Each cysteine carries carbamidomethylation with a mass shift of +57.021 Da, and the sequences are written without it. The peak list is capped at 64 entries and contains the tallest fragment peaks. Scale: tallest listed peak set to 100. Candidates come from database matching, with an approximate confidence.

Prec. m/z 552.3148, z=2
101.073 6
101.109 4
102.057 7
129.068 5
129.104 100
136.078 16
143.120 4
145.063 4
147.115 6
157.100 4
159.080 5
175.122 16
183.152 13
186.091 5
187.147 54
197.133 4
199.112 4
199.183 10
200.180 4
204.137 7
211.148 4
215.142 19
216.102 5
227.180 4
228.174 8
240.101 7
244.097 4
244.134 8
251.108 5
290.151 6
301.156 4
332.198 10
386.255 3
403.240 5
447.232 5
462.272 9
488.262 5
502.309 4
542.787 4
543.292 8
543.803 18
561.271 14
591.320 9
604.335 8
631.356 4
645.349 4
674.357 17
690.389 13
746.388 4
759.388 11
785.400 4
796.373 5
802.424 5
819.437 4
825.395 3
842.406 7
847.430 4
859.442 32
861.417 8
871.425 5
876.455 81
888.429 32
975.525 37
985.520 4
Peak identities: 101.109 -> a1, 102.057 -> imm. E, 175.122 -> y1, 200.180 -> a2, 211.148 -> b2-NH3, 228.174 -> b2, 462.272 -> y4, 488.262 -> y9^2, 543.803 -> parent-NH3^2, 591.320 -> y5, 690.389 -> y6, 819.437 -> y7, 876.455 -> y8, 975.525 -> y9
Rank 1: KVGEVESISR
Confidence in the match: 0.99
Other contenders: nothing close
Formula: C46H82N14O17
Theoretical neutral mass: 1102.5982 Da
Precursor error: +15.2 ppm
Bond coverage: 7 of 9
Neutral mass: 1102.615 Da

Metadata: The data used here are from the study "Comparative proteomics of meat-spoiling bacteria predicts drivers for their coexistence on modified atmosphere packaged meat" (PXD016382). The peptides come from proteins digested with trypsin. MS/MS on Q Exactive HF-X, fragmentation by HCD.